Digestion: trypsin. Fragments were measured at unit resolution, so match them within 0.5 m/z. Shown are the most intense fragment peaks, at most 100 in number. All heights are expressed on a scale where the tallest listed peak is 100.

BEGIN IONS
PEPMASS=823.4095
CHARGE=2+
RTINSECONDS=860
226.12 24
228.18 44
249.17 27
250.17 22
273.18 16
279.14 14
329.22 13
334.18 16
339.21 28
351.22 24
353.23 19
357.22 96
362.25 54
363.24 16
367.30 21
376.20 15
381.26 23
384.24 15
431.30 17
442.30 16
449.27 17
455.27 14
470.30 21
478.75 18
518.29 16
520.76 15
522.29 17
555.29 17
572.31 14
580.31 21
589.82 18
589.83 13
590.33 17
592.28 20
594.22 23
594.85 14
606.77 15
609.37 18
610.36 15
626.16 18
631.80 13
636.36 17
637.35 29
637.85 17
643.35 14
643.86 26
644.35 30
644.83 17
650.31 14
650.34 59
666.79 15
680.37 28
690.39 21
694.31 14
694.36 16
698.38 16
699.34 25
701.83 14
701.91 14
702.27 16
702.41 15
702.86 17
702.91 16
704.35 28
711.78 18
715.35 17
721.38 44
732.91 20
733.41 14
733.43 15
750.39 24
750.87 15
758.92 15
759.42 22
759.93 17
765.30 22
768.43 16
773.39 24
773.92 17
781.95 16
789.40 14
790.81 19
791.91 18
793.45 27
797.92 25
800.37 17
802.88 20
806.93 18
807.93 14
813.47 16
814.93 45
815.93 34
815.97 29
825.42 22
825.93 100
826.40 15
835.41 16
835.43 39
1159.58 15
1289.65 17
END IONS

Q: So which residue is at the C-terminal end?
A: It is lysine (K).

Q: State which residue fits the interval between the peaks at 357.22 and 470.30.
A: The spacing of 113.08 matches leucine or isoleucine (L/I), whose residue mass is 113.08.

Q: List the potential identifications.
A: ENILNNLNASNSTNK [confident, 99%]

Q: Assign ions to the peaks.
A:
- 357.22: b3
- 650.34: y6
- 362.25: y3
- 721.38: y7
- 835.43: y8
- 680.37: b6-H2O
- 704.35: y7-NH3
- 339.21: b3-H2O
- 793.45: b7-H2O
- 226.12: b2-H2O
- 470.30: b4
- 431.30: y4-H2O
- 1289.65: y12
- 449.27: y4
- 363.24: y3 isotope
- 442.30: a4
- 698.38: b6
- 758.92: y14++
- 1159.58: y11-NH3
- 701.91: y13++
- 329.22: a3

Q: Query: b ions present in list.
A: b3, b4 and b6.

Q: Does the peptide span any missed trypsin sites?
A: No missed sites.

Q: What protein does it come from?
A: Transcription factor CSR2 (CSR2, Q12734), residues 456 to 470.